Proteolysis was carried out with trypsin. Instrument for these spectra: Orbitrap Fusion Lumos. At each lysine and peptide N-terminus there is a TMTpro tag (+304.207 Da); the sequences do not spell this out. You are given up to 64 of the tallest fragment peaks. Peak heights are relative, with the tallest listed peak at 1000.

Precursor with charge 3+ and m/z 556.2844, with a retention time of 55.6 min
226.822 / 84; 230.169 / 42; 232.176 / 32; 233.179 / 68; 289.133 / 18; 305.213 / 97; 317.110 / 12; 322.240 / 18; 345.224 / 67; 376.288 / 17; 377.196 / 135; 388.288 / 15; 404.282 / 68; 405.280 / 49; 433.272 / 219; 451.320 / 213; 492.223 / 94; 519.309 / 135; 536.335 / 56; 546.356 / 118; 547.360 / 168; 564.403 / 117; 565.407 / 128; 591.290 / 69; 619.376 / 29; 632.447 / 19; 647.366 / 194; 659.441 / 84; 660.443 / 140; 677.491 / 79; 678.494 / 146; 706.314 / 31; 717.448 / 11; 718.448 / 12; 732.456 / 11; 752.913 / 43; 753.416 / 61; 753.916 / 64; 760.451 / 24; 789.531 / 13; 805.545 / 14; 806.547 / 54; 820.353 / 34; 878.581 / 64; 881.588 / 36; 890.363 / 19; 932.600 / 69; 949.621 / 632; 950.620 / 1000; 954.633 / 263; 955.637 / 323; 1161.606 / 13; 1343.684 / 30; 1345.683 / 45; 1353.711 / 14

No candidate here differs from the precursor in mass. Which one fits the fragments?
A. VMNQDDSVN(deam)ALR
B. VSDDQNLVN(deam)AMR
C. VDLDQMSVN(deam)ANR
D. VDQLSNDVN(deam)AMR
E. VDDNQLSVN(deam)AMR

(D)

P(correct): 0.99
Ion assignments: 289.133 y2-NH3; 305.213 whole tag; 376.288 a1; 377.196 y3; 404.282 b1; 492.223 y4; 519.309 b2; 591.290 y5; 619.376 a3; 647.366 b3; 706.314 y6; 732.456 a4; 760.451 b4; 820.353 y7; 890.363 y8-NH3; 1343.684 b10-H2O